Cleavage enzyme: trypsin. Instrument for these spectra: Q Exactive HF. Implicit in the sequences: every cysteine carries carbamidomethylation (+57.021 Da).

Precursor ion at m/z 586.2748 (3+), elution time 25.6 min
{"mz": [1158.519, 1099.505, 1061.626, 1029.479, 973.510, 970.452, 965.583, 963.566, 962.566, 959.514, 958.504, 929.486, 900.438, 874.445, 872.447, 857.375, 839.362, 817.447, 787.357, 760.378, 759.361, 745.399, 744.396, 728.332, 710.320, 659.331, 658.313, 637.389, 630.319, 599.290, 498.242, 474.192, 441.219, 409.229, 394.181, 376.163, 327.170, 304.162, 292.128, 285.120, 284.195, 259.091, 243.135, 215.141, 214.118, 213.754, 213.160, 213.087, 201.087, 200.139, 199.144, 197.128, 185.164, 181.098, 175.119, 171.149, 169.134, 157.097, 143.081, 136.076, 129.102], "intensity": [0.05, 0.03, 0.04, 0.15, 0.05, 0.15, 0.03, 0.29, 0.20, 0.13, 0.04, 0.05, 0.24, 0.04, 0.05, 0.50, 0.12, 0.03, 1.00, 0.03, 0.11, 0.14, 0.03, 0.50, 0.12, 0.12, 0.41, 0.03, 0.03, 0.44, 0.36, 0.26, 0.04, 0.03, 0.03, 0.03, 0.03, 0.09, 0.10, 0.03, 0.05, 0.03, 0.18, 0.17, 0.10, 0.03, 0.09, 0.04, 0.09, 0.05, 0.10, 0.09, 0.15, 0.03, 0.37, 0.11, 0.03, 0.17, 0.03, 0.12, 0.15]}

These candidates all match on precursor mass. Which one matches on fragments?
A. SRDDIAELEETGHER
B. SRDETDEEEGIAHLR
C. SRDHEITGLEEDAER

A
Totals of matched b and y ions: 16 for A, 1 for B and 2 for C.

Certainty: 0.99
Ion assignments: 175.119 y1 +R; 304.162 y2 +E; 441.219 y3 +H; 498.242 y4 +G; 599.290 y5 +T; 728.332 y6 +E; 857.375 y7 +E; 970.452 y8 +L; 1099.505 y9 +E; 474.192 b4; 658.313 b6 +IA; 787.357 b7 +E; 394.181 b7(2+); 900.438 b8 +L; 1029.479 b9 +E; 1158.519 b10 +E; 710.320 y6-H2O; 839.362 y7-H2O; 630.319 a6; 759.361 a7; 872.447 a8; 201.087 int. AE; 243.135 int. EL; 259.091 int. EE